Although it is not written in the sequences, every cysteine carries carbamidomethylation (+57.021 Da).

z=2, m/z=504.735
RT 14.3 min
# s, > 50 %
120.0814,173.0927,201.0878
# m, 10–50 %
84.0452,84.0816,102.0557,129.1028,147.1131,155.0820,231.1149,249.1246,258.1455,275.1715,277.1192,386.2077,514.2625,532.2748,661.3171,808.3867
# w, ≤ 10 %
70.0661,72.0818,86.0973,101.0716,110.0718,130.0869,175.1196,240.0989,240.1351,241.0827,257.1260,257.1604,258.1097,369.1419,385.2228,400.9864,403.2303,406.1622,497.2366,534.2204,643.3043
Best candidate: AEFEEQQK
Match confidence: confident, 99%
Mods: none
Molecular formula: C43H65N11O17
Cleavages seen: 6 of 7
Observed mass: 1007.455 Da
Order not fixed by the main ion series: A1-E2
Marked peaks: E-H2O immonium = 84.0452 | K-NH3 immonium = 84.0816 | Q immonium = 101.0716 | E immonium = 102.0557 | F immonium = 120.0814 | y1-H2O = 129.1028 | y1-NH3 = 130.0869 | y1 = 147.1131 | a2 = 173.0927 | b2 = 201.0878 | internal-EQ-H2O = 240.0989 | internal-EF-CO = 249.1246 | internal-QQ = 257.1260 | y2-H2O = 257.1604 | internal-EQ = 258.1097 | y2-NH3 = 258.1455 | y2 = 275.1715 | internal-EF = 277.1192 | y3-H2O = 385.2228 | y3-NH3 = 386.2077 | y3 = 403.2303 | internal-EFE = 406.1622 | y4-H2O = 514.2625 | y4 = 532.2748 | internal-FEEQ = 534.2204 | y5-H2O = 643.3043 | y5 = 661.3171 | y6 = 808.3867

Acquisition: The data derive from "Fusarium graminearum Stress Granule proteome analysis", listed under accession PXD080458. Sample organism: Fusarium graminearum. Experimental condition: extract: stress granule-enriched fraction. Protease for the digest: trypsin. Instrument | Q Exactive.